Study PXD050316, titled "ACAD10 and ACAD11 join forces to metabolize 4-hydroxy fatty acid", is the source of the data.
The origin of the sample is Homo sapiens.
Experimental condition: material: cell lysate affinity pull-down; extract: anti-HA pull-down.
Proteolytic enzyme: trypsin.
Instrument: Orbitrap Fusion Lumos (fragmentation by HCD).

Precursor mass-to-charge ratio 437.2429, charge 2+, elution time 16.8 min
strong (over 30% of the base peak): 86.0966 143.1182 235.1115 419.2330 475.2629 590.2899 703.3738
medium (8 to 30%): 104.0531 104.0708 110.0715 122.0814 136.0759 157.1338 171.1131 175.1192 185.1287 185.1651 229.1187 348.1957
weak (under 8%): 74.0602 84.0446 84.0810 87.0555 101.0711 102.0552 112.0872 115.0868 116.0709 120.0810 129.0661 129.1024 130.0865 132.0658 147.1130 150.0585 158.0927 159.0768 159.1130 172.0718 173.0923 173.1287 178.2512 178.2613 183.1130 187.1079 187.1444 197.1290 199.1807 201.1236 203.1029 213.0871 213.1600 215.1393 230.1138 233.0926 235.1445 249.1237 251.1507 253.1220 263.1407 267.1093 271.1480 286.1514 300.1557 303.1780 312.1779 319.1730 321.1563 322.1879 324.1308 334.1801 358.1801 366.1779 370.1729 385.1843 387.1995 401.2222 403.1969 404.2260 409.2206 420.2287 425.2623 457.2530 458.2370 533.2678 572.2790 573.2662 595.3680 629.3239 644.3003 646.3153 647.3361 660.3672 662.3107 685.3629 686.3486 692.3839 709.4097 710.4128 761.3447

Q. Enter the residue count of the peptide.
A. The peptide is 8 residues long.

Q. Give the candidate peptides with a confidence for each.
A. AVLDATQR
Posterior probability: 0.99
Not ruled out: -

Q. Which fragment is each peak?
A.
  74.06 immonium T
  84.04 immonium Q-NH3
  86.10 immonium L/I
  101.07 immonium Q
  112.09 immonium R-NH3
  143.12 a_2
  158.09 y_1-NH3
  171.11 b_2
  173.09 internal AT
  175.12 y_1
  185.17 internal VL-CO
  201.12 internal LD-CO
  213.16 internal VL
  229.12 internal LD
  230.11 internal TQ
  286.15 y_2-NH3
  300.16 internal LDA
  303.18 y_2
  387.20 y_3-NH3
  404.23 y_3
  457.25 y_4-H2O
  458.24 y_4-NH3
  475.26 y_4
  572.28 y_5-H2O
  573.27 y_5-NH3
  590.29 y_5
  685.36 y_6-H2O
  686.35 y_6-NH3
  703.37 y_6